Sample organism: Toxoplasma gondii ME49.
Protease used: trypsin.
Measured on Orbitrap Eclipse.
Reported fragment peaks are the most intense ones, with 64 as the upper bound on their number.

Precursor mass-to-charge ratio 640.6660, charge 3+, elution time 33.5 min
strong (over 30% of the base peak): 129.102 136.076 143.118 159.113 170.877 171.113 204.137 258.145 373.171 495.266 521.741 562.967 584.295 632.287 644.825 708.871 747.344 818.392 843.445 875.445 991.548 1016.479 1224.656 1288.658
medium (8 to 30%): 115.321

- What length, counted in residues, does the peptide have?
  It has 17 residues.

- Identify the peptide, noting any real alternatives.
  VASVM(ox)KPLM(ox)IAYGHQSR
Probability correct: 99%

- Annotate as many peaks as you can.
  y6: 747.344
y5: 584.295
y15^2: 875.445
y11-64: 1224.656
y11: 1288.658
a2: 143.118
b2: 171.113
y15-64^2: 843.445
y12^2: 708.871
Imm-Y: 136.076
y7: 818.392
y11^2: 644.825
b9^2: 495.266
b3: 258.145

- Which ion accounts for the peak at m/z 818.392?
  That peak, m/z 818.392, is y7: the last 7 residues (AYGHQSR), charge 1+.

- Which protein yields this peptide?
  Uncharacterized protein (TGME49_312420, S8EY22), residues 382 to 398.